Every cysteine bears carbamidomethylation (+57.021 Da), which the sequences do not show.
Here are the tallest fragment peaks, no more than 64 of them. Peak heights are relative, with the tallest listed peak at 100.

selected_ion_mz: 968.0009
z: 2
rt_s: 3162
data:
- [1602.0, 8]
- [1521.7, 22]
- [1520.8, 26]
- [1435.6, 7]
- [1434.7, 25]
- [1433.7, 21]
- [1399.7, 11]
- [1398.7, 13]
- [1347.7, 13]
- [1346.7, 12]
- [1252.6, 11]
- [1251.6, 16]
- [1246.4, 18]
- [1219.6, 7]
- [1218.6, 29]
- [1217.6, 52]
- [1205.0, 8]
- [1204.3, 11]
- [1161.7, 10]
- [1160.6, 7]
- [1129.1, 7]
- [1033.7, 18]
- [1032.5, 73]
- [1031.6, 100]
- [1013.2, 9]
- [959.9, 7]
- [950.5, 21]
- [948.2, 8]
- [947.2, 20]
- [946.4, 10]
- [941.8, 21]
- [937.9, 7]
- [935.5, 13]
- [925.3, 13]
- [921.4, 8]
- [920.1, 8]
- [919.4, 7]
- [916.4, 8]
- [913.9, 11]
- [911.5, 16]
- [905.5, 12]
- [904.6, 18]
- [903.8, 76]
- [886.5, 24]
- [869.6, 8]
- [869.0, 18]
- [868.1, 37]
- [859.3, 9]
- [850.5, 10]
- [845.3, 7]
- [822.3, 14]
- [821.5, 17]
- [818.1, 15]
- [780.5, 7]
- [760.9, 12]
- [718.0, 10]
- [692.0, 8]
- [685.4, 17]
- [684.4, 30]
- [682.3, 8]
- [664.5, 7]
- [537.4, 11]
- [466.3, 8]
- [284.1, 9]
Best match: SLTLSSEGEPLHFTTSTK (prob. 0.99)
Modified residues: none; Formula: C84H135N21O31; Theoretical neutral mass: 1933.9633 Da; Precursor mass error: +12.4 ppm; Intensity explained: 49%; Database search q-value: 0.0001; Neutral mass: 1933.987 Da
Assignments: b3-H2O (284.1), y5 (537.4), y6 (684.4), y6 isotope (685.4), y14++ (760.9), y7 (821.5), y16++ (868.1), y9 (1031.6), y9 isotope (1032.5), y10 (1160.6), y11 (1217.6), y11 isotope (1218.6), b12 (1251.6), b12 isotope (1252.6), y12 (1346.7), y12 isotope (1347.7), b13 (1398.7), b13 isotope (1399.7), y13 (1433.7), y14 (1520.8), y14 isotope (1521.7)

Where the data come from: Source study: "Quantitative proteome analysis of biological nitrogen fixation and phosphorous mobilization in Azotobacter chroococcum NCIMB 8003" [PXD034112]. Recorded for this sample: organism: Azotobacter chroococcum; strain: NCIMB 8003; material: cells. Digestion protease: trypsin. Instrument: Orbitrap Fusion; fragmentation: CID. Low-resolution MS/MS; allow 0.5 m/z on fragment masses.